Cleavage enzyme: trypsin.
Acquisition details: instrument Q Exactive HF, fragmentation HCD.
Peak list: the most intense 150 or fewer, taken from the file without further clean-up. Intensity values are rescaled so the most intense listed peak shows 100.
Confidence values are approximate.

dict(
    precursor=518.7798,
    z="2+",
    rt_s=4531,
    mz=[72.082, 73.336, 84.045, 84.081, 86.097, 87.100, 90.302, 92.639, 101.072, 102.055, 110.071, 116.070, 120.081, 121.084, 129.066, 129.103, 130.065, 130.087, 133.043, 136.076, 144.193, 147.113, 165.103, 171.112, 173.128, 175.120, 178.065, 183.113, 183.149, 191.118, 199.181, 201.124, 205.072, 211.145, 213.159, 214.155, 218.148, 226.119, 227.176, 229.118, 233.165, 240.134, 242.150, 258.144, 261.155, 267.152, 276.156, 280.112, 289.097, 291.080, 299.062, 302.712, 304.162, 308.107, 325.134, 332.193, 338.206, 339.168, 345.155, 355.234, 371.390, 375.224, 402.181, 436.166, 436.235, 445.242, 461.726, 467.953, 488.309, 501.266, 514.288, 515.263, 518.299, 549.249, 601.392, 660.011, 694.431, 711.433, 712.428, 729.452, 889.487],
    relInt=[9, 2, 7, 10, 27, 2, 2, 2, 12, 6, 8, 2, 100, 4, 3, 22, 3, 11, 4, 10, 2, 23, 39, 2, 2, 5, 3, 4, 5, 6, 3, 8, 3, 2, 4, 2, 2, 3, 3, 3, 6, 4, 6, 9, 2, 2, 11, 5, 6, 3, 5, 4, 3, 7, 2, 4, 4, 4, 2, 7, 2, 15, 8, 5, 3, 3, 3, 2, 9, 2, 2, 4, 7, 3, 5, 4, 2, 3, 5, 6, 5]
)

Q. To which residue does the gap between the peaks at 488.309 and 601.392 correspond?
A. Measured gap 113.083 versus residue mass 113.084: a match to leucine or isoleucine (L/I).

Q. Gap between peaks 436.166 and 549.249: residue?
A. Spacing 113.083 -> leucine or isoleucine (L/I), residue mass 113.084.

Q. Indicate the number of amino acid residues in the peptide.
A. Residues: 8.

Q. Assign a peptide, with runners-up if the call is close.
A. FC[+57.0215]QLIVEK
Conf.: 0.99
Other contenders: none

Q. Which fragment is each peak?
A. 72.082 is imm V; 84.045 is imm E-H2O; 84.081 is imm K-NH3; 86.097 is imm L/I; 87.100 is imm L/I M+1; 101.072 is imm Q; 102.055 is imm E; 120.081 is imm F; 121.084 is imm F M+1; 129.103 is y1-H2O; 130.087 is y1-NH3; 133.043 is imm C(cam); 147.113 is y1; 199.181 is int. LI-CO; 201.124 is int. VE-CO; 213.159 is int. IV; 214.155 is int. QL-CO; 227.176 is int. LI; 229.118 is int. VE; 242.150 is int. QL; 258.144 is y2-H2O; 276.156 is y2; 280.112 is a2; 289.097 is int. C[+57.0215]Q; 308.107 is b2; 355.234 is int. QLI; 375.224 is y3; 402.181 is int. C[+57.0215]QL; 436.166 is b3; 436.235 is y7-H2O++; 445.242 is y7++; 488.309 is y4; 515.263 is int. C[+57.0215]QLI; 549.249 is b4; 601.392 is y5; 712.428 is y6-NH3; 729.452 is y6; 889.487 is y7

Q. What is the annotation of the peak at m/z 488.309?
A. The peak at m/z 488.309 is y4: the last 4 residues (IVEK), charge 1+.

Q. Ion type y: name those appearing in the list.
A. y1, y2, y3, y4, y5, y6 and y7.